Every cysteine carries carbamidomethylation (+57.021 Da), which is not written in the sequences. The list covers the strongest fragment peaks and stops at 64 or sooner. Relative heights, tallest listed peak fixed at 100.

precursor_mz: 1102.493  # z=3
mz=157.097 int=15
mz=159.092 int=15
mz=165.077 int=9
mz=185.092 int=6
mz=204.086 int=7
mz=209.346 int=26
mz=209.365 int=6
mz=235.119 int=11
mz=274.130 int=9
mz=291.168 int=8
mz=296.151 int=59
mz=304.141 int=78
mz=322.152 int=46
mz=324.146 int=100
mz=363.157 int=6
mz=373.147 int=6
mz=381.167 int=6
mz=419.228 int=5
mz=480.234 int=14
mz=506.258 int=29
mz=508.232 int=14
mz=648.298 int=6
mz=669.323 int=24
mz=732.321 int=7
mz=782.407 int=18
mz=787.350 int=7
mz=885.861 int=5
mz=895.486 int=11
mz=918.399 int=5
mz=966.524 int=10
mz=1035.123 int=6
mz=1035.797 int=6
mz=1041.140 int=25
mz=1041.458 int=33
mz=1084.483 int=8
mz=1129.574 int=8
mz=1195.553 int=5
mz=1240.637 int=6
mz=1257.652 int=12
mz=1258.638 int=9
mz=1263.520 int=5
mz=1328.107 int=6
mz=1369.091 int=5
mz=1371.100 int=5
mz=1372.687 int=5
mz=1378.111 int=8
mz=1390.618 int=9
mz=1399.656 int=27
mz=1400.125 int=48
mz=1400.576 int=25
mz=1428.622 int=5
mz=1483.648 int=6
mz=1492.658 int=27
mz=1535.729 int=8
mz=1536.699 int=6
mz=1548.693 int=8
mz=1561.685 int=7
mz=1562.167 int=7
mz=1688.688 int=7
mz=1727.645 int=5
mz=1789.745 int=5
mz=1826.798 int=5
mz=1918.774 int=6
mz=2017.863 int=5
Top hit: SPHWGSTYSVSVVETDYDQYALLYSQGSK with a calcium ion in place of two protons (+37.947 Da) (unlocalised)
Est. probability: 90%
Source protein: Prostaglandin-H2 D-isomerase (PTGDS, P41222) | Residues: 109-137 | Species: Homo sapiens | Precursor neutral mass: 3304.457 Da
What each peak is: 157.097: a2, 159.092: W immonium, 185.092: b2, 235.119: int. PH, 274.130: b5-18^2+, 291.168: y3, 296.151: int. HW-28, 304.141: b3-18, 322.152: b3, 324.146: int. HW, 381.167: int. HWG, 419.228: y4, 480.234: a4, 506.258: y5, 508.232: b4, 669.323: y6, 782.407: y7, 885.861: b16^2+, 895.486: y8, 966.524: y9, 1084.483: b10-18, 1129.574: y10, 1195.553: y21^2+, 1240.637: y11-17, 1257.652: y11, 1371.100: y24^2+, 1372.687: y12, 1390.618: y25-18^2+, 1483.648: y26-18^2+, 1492.658: y26^2+, 1535.729: y13, 1688.688: y14, 1789.745: y15, 1918.774: y16, 2017.863: y17

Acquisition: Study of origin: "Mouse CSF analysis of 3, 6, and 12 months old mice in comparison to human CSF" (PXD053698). Organisms in this study: Homo sapiens and Mus musculus. The sample: clinical group: no history of neurological disease; material: cerebrospinal fluid. Proteins were digested with trypsin. For these measurements the instrument was Q Exactive and fragmentation was done by HCD.